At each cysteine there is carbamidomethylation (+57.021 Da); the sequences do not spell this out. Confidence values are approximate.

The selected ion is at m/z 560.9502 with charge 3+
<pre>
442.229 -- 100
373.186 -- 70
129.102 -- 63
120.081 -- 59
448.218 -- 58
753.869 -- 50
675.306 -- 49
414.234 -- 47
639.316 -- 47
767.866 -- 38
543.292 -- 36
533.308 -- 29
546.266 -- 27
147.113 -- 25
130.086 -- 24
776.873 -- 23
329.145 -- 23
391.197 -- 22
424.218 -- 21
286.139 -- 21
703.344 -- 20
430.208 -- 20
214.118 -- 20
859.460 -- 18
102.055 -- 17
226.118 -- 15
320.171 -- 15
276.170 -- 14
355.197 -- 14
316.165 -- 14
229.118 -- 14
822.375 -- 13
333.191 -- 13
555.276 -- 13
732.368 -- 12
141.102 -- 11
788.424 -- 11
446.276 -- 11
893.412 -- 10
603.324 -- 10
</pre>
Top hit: RYPEEFALRDQEK
Estimated confidence: confident
Theoretical neutral mass: 1679.8267 Da | Precursor mass error: +1.2 ppm | Explained intensity: 45% | From protein: 6-phosphofructo-2-kinase/fructose-2,6-bisphosphatase 2 (PFKFB2, O60825) | Residues: 343-355 | Precursor neutral mass: 1679.829 Da
Annotation: 102.055 imm. E | 120.081 imm. F | 129.102 y1-H2O | 130.086 y1-NH3 | 147.113 y1 | 320.171 b2 | 546.266 b4 | 555.276 precursor-NH3³⁺ | 639.316 b10²⁺ | 675.306 b5 | 703.344 b11²⁺ | 753.869 y12-H2O²⁺ | 767.866 b12²⁺ | 788.424 y6 | 822.375 b6 | 859.460 y7 | 893.412 b7

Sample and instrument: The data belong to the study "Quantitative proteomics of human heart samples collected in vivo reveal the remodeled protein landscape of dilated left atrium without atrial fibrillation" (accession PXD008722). The sample comes from Homo sapiens. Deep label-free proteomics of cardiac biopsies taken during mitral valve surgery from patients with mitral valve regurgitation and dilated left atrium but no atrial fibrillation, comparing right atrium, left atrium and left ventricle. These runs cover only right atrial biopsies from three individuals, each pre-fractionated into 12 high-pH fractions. Recorded for this sample: material: right atrium biopsy; clinical group: mitral valve regurgitation; fraction: 12. Digestion: trypsin. The measurements used Q Exactive as the mass spectrometer and HCD for fragmentation.